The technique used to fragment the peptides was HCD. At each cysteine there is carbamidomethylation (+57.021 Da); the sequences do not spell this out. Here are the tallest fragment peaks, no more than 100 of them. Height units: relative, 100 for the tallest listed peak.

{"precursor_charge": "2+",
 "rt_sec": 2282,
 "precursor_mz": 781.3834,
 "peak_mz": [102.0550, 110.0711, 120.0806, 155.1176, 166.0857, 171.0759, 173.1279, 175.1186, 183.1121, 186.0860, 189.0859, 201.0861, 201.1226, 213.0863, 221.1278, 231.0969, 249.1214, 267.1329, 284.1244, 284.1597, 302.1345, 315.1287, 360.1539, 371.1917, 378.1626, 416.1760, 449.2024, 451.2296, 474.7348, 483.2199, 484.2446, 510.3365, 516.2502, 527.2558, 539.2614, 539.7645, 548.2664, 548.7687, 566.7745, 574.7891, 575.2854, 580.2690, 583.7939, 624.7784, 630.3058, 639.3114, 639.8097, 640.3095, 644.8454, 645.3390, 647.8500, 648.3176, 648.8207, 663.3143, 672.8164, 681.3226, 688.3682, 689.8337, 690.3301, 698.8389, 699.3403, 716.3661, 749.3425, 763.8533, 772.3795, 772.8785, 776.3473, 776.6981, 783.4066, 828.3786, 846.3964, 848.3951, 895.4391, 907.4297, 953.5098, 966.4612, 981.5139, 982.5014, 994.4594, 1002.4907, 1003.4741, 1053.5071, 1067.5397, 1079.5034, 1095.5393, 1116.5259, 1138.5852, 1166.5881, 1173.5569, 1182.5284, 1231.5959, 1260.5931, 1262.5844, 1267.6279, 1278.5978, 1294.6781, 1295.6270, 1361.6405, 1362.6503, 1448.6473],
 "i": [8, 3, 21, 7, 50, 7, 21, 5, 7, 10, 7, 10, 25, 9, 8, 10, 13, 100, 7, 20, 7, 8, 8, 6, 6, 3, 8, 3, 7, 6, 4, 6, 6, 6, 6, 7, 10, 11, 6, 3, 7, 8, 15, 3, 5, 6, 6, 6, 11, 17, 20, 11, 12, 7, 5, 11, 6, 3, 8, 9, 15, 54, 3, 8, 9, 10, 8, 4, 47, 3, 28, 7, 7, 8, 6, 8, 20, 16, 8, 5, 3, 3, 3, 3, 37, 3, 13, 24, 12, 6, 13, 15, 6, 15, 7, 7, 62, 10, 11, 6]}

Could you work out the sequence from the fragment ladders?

At charge 2+, a precursor m/z of 781.3834 gives a neutral mass of 1560.752 Da.

Here is the y series, read from the C-terminus and starting from water plus a proton (19.018):
y1 166.0857: +147.0679 = F
y2 267.1329: +101.0472 = T
y ion 749.3425: +482.2096 = an unread stretch
y ion 846.3964: +97.0539 = P
y ion 1002.4907: +156.0943 = R
y ion 1116.5259: +114.0352 = N
y ion 1173.5569: +57.0310 = G
y ion 1260.5931: +87.0362 = S
y ion 1361.6405: +101.0474 = T
From the last y ion up to MH+: 200.12 = maybe L/I + S, or T + V; order not shown

We read the b series from the N-terminus, starting from a proton (1.007):
b2 201.1226: +200.1153 = maybe L/I + S, or T + V; order not shown
b ion 716.3661: +515.2435 = an unread stretch
b ion 981.5139: +265.1478 = maybe H + K; order not shown
b ion 1095.5393: +114.0254 = N
b ion 1166.5881: +71.0488 = A
b ion 1295.6270: +129.0389 = E
What is left from the last b ion to MH+ less water: 248.12 = maybe F + T; order not shown

Across the two ladders, b 981.5139 to the complement of y 749.3425: 168.09 = maybe A + P; order not shown

That gives {200.1153}TSGNRP{168.09}NAETF; these steps do not settle the rest.

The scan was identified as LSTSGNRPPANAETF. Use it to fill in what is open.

The gap of 200.1153 is LS, calculated 200.116.
The gap of 168.09 is PA, calculated 168.090.
Whole peptide: calculated 1560.753 Da, measured 1560.752.

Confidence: 99%
Assigned peaks:
267.1329  y2
1295.6270  b13
716.3661  b7
166.0857  y1
1095.5393  b11
846.3964  y8
201.1226  b2
1166.5881  b12
173.1279  a2
120.0806  imm. F
284.1597  b3-H2O
981.5139  b10
1260.5931  y12
583.7939  b12 2+
1267.6279  a13
699.3403  b7-NH3
1138.5852  a12
249.1214  y2-H2O
1173.5569  y11
648.8207  b13 2+ isotope
648.3176  b13 2+
681.3226  y13 2+
1362.6503  y13 isotope
1361.6405  y13
231.0969  int. ET
186.0860  int. AN
201.0861  int. AE
772.8785  precursor-H2O 2+ isotope
772.3795  precursor-H2O 2+
213.0863  int. ET-H2O
698.8389  b14 2+
690.3301  b14-NH3 2+
580.2690  int. PPANAE
315.1287  int. NAE
102.0550  imm. E
449.2024  y4-H2O
539.7645  b11-NH3 2+
575.2854  b12-NH3 2+
183.1121  b2-H2O
189.0859  int. ST
1278.5978  b13-NH3
171.0759  int. ST-H2O
302.1345  int. AET
284.1244  int. AET-H2O
378.1626  y3-H2O
953.5098  a10
640.3095  b13-NH3 2+ isotope
688.3682  a7
371.1917  b4-H2O
639.8097  b13-NH3 2+
639.3114  b13-H2O 2+
483.2199  int. PANAE
672.8164  y13-NH3 2+
1002.4907  y9
749.3425  y7
451.2296  int. PPANA
1116.5259  y10
416.1760  int. NAET
574.7891  b12-H2O 2+
828.3786  y8-H2O
689.8337  b14-H2O 2+